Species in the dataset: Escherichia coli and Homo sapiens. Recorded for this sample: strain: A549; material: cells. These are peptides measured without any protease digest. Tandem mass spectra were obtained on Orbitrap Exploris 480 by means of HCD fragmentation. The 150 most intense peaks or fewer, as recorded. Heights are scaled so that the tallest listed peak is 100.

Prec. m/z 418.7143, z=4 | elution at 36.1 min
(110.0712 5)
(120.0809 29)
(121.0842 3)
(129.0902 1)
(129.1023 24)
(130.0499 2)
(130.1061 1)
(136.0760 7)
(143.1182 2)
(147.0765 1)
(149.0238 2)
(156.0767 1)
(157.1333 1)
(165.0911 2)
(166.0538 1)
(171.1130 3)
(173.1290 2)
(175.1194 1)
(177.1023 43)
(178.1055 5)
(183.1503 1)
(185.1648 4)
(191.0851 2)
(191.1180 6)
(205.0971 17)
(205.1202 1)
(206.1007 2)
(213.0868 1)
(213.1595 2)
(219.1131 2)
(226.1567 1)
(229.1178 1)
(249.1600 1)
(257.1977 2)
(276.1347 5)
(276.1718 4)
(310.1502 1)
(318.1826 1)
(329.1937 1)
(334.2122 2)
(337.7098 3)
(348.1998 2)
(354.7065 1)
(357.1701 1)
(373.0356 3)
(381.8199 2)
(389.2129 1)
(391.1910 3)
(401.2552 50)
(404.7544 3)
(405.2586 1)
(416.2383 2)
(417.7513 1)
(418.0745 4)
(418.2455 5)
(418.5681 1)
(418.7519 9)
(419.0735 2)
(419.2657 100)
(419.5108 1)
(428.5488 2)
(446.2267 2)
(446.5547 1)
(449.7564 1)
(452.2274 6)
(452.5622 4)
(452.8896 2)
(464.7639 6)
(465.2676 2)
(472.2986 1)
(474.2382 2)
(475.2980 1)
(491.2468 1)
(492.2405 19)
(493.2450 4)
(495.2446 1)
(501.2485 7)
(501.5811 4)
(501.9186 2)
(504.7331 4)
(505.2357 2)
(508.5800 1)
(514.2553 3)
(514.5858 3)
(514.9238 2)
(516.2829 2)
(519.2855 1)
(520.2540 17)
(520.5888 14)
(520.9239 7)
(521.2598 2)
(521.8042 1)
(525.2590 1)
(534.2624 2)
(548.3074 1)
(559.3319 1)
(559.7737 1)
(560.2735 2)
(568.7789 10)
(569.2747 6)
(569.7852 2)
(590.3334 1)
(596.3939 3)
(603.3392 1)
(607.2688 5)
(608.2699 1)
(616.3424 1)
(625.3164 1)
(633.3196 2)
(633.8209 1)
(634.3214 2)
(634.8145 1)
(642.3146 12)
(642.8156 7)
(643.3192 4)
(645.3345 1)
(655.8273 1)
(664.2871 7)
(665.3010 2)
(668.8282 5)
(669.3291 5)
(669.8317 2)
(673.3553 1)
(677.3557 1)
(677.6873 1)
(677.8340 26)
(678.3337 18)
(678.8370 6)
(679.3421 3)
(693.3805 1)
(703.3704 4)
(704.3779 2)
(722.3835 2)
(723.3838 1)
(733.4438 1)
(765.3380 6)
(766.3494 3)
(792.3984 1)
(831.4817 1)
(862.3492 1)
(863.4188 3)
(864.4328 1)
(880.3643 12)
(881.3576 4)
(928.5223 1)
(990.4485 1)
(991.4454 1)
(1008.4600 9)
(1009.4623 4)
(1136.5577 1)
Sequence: LGFAFKKDTGDTRES - near certain
Molecular formula: C73H114N20O25
Protein match: UDP-glucose 6-dehydrogenase (UGDH, O60701)
Taxon: Homo sapiens
Observed mass: 1670.828 Da
Order not shown by the fragments: R13-S15
Marked peaks: 120.08 F immonium, 121.08 F immonium isotope, 143.12 a2, 171.11 b2, 177.10 int. GF-CO, 178.11 int. GF-CO isotope, 191.12 int. FA-CO, 205.10 int. GF, 206.10 int. GF isotope, 219.11 int. FA, 257.20 int. KK, 276.13 int. GFA, 276.17 int. FK, 318.18 b3, 391.19 y3, 428.55 y11+++, 452.23 y12+++, 452.56 y12+++ isotope, 492.24 y4, 493.25 y4 isotope, 501.25 y13+++, 501.58 y13+++ isotope, 501.92 y13+++ 2nd isotope, 504.73 y9++, 505.24 y9++ isotope, 520.25 y14+++, 520.59 y14+++ isotope, 520.92 y14+++ 2nd isotope, 521.26 y14+++ 3rd isotope, 559.77 y10-H2O++, 560.27 y10-NH3++, 568.78 y10++, 607.27 y5, 608.27 y5 isotope, 642.31 y11++, 642.82 y11++ isotope, 643.32 y11++ 2nd isotope, 664.29 y6, 668.83 y12-H2O++, 669.33 y12-H2O++ isotope, 669.83 y12-H2O++ 2nd isotope, 677.83 y12++, 678.33 y12++ isotope, 678.84 y12++ 2nd isotope, 679.34 y12++ 3rd isotope, 765.34 y7, 862.35 y8-H2O, 880.36 y8, 990.45 y9-H2O, 991.45 y9-H2O isotope, 1008.46 y9, 1009.46 y9 isotope, 1136.56 y10